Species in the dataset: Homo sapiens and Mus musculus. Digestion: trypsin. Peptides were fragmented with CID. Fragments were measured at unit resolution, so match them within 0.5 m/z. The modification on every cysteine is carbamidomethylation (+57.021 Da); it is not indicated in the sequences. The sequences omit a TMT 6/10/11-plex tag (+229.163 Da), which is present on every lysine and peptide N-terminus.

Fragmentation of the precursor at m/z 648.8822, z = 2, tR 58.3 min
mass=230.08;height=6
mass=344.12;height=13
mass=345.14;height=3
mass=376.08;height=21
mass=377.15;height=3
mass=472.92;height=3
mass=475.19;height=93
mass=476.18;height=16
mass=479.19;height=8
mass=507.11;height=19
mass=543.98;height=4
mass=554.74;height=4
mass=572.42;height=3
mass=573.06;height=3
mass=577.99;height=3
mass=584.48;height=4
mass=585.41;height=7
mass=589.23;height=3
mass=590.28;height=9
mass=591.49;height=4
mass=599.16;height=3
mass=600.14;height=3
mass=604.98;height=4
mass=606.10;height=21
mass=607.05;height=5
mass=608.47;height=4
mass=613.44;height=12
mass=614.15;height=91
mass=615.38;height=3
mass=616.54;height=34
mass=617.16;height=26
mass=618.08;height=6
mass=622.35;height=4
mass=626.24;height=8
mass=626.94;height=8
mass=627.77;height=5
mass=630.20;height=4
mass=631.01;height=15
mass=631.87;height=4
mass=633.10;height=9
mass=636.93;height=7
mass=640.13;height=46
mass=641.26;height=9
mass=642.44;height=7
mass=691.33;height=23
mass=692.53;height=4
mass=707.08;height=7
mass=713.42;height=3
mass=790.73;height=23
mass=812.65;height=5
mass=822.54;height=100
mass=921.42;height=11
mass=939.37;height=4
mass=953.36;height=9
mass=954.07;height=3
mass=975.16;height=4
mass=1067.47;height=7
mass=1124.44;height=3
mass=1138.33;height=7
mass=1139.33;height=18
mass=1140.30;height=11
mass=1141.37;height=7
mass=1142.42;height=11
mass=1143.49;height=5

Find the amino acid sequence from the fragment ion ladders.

With m/z 648.8822 and charge 2+, the precursor has a neutral mass of 1295.750 Da.

y series (read from the C-terminus; start 19.018, water plus a proton):
y1 376.08: +357.06 = K(+229.16)
y2 475.19: +99.11 = V
y3 590.28: +115.09 = D
y4 691.33: +101.05 = T
y6 953.36: +262.03 = maybe D + F, or D + M(+15.99), or M + M, or V + Y; order not shown
From the end of the y ladder to the whole peptide (MH+): 343.40 = N with the terminal +229.16

We read the b series from the N-terminus, starting from a proton (1.007):
b1 344.12: +343.11 = N with the terminal +229.16
b2 507.11: +162.99 = Y
b3 606.10: +98.99 = V
b5 822.54: +216.44 = maybe D + T, or E + S; order not shown
b6 921.42: +98.88 = V
Last b ion to MH+ minus water: 357.33 = K(+229.16)

The sequence assigned to this spectrum is NYVTDVK, and its computed mass is 1295.749 Da.

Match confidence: 99%
Marked peaks: b5 at 822.54 | y2 at 475.19 | precursor-H2O²⁺ at 640.13 | y4 at 691.33 | b3 at 606.10 | y1 at 376.08 | b2 at 507.11 | y2+i at 476.18 | b1 at 344.12 | b6 at 921.42 | y3 at 590.28 | y6 at 953.36 | a2 at 479.19 | b3+i at 607.05 | y4+i at 692.53 | b3-NH3 at 589.23 | y3-H2O at 572.42 | y1+i at 377.15